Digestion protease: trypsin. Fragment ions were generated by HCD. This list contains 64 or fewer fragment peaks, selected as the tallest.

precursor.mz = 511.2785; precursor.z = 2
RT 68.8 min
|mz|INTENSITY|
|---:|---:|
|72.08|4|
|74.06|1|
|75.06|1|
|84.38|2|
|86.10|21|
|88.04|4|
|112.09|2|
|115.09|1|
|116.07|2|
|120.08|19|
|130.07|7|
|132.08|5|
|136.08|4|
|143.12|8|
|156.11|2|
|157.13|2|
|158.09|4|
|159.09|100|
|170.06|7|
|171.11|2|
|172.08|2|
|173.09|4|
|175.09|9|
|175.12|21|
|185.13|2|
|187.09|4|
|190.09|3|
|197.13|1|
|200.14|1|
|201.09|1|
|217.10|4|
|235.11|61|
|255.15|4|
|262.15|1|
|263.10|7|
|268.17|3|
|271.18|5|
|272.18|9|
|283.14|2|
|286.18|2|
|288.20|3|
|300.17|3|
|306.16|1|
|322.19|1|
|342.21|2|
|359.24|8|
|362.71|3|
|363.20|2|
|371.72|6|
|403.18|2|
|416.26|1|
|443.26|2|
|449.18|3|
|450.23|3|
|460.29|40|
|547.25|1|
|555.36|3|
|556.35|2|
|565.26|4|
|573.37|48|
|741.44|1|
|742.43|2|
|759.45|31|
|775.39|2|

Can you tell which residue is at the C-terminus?
Arginine [R].

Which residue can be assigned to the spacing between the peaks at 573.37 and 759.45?
The interval measures 186.08 and matches tryptophan (W), residue mass 186.08.

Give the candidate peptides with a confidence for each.
DFWLTALR
ID confidence: almost certain, 99%

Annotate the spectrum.
159.09 W immonium, 235.11 a2, 573.37 y5, 460.29 y4, 759.45 y6, 86.10 L/I immonium, 175.12 y1, 120.08 F immonium, 272.18 WL-CO internal, 359.24 y3, 263.10 b2, 371.72 y6-NH3²⁺, 271.18 y2-NH3, 88.04 a1, 158.09 y1-NH3, 173.09 TA internal, 449.18 b3, 555.36 y5-H2O, 268.17 LTA-H2O internal, 288.20 y2, 300.17 WL internal, 342.21 y3-NH3, 286.18 LTA internal, 742.43 y6-NH3, 443.26 y4-NH3, 157.13 AL-CO internal, 185.13 AL internal, 112.09 R-NH3 immonium, 741.44 y6-H2O, 74.06 T immonium

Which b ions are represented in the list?
b2 and b3.

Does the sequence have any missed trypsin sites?
No.

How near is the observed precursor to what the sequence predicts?
Computed m/z 511.2769, giving +3.1 ppm error.

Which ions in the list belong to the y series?
y1, y2, y3, y4, y5 and y6.